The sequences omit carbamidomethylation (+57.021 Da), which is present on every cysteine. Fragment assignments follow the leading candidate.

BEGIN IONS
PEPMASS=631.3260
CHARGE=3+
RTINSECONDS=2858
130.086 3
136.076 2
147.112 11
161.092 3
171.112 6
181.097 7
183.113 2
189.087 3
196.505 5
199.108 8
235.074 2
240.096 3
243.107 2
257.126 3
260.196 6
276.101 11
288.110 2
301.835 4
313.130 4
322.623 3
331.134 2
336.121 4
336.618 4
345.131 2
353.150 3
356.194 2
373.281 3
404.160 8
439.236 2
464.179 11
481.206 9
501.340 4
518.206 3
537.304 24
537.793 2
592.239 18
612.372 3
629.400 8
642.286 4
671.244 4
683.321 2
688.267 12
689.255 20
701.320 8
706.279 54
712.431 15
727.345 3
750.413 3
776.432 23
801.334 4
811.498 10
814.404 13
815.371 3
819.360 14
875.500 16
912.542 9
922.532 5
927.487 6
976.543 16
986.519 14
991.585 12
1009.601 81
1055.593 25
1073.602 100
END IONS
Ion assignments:
y_1: 147.112
y_2: 260.196
y_3: 373.281
y_4: 501.340
y_5: 629.400
y_6: 776.432
y_7: 875.500
y_8: 976.543
y_9: 1073.602
y_9^2: 537.304
b_2: 189.087
b_3: 336.121
b_4: 464.179
b_5: 592.239
b_6: 706.279
b_7: 819.360
y_1-NH3: 130.086
y_5-NH3: 612.372
y_6-CH4SO: 712.431
y_7-CH4SO: 811.498
y_9-CH4SO: 1009.601
y_9-H2O: 1055.593
b_6-CH4SO: 642.286
b_6-H2O: 688.267
b_6-NH3: 689.255
a_2: 161.092
PT-CO internal: 171.112
PT-H2O internal: 181.097
PT internal: 199.108
SM(+15.99) internal: 235.074
QN internal: 243.107
QQ internal: 257.126
M(+15.99)Q internal: 276.101
QNI internal: 356.194
M(+15.99)QQ internal: 404.160
M(+15.99)QQN internal: 518.206
Top candidate: TSM(+15.99)QQNIPTVM(+15.99)QQLLK (confidence 99%)
Modifications: oxidation on M3 and oxidation on M11 | Formula: C79H138N22O27S2 | Mass error: +1.0 ppm | Share of listed intensity explained: 80% | From protein: Importin N-terminal domain-containing protein (SMACR_05388, A0A8S8ZIZ8) | Taxon: Sordaria macrospora | Neutral mass: 1890.956 Da | Order not shown by the fragments: T1-S2

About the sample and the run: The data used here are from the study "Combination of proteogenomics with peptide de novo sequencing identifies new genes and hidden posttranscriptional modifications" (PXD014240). Sample: Sordaria macrospora. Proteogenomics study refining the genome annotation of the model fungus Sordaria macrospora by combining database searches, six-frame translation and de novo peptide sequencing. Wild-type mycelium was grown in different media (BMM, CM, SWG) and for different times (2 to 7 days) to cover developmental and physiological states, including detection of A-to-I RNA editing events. Recorded for this sample: strain: R19027 (wild type); genotype: wild type; genome: PRJNA391581; material: mycelium; time: 7 days; medium: BMM liquid medium; method: trypsin digestion, pH 8. Peptides were generated by digestion with trypsin.